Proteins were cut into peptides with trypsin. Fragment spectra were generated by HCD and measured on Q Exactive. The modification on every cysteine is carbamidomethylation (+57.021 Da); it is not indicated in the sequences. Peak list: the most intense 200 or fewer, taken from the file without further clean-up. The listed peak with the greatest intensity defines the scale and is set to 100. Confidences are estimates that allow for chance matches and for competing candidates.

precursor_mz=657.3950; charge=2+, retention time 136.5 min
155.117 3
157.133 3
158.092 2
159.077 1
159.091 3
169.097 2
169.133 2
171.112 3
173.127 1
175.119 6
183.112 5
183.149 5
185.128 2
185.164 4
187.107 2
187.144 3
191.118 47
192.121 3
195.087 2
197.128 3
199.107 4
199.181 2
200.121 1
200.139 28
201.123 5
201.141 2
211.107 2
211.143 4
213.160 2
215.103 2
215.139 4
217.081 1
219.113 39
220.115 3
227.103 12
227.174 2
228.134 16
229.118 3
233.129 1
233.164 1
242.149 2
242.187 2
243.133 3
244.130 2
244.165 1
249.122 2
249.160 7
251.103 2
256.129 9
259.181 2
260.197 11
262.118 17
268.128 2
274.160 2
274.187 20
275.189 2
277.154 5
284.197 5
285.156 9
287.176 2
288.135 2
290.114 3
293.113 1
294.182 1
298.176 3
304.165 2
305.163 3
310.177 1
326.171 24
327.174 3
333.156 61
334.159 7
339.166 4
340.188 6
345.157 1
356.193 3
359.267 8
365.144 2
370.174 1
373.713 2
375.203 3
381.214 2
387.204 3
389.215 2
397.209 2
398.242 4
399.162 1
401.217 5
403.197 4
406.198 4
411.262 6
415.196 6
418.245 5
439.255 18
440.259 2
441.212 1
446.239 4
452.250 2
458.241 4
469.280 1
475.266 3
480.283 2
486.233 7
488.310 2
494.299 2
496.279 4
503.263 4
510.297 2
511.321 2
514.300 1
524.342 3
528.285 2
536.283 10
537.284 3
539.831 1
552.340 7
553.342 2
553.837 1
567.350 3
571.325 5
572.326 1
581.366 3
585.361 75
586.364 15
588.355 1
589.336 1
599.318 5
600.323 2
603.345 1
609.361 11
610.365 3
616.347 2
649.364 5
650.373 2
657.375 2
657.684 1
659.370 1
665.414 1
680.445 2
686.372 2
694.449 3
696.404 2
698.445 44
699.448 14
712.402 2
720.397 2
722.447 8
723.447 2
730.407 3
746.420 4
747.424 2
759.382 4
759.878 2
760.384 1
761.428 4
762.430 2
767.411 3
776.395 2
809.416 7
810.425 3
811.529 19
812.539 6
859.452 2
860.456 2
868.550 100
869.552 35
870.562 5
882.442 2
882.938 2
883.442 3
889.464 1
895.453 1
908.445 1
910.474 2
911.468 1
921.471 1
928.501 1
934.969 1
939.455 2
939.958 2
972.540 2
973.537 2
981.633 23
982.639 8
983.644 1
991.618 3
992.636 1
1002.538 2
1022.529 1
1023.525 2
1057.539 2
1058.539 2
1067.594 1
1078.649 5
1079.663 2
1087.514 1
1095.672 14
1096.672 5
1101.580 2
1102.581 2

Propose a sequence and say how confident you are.
1) AFNLGILPEVIK - 0.99

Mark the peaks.
260.197 [y2], 359.267 [y3], 488.310 [y4], 585.361 [y5], 698.445 [y6], 811.529 [y7], 868.550 [y8], 981.633 [y9], 1095.672 [y10], 219.113 [b2], 333.156 [b3], 446.239 [b4], 503.263 [b5], 616.347 [b6], 242.187 [y2-18], 567.350 [y5-18], 1078.649 [y10-17], 539.831 [y10-17^2], 486.233 [b5-17], 599.318 [b6-17], 712.402 [b7-17], 191.118 [a2], 305.163 [a3], 418.245 [a4], 475.266 [a5], 171.112 [internal LG], 183.149 [internal LP-28], 185.164 [internal VI-28], 199.107 [internal PE-28], 199.181 [internal IL-28], 200.139 [internal NL-28], 201.123 [internal EV-28], 211.107 [internal EV-18], 211.143 [internal LP], 213.160 [internal VI], 227.103 [internal PE], 227.174 [internal IL], 228.134 [internal NL], 229.118 [internal EV], 262.118 [internal FN], 284.197 [internal LGI], 285.156 [internal NLG], 326.171 [internal PEV], 340.188 [internal LPE], 375.203 [internal FNL], 398.242 [internal NLGI], 439.255 [internal LPEV], 192.121 [a2 13C], 201.141 [internal NL-28 13C], 220.115 [b2 13C], 327.174 [internal PEV 13C], 334.159 [b3 13C], 440.259 [internal LPEV 13C], 586.364 [y5 13C], 600.323 [b6-17 13C], 699.448 [y6 13C], 812.539 [y7 13C], 869.552 [y8 13C], 870.562 [y8 13C2], 982.639 [y9 13C], 983.644 [y9 13C2], 1096.672 [y10 13C]

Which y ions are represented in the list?
y2, y3, y4, y5, y6, y7, y8, y9 and y10.

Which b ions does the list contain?
b2, b3, b4, b5 and b6.

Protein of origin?
Lipopolysaccharide assembly protein A domain-containing protein (aq_1558, O67508), residues 247 to 258.

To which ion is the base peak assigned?
Assignment for m/z 868.550: y8, i.e. the last 8 residues (GILPEVIK), charge 1+.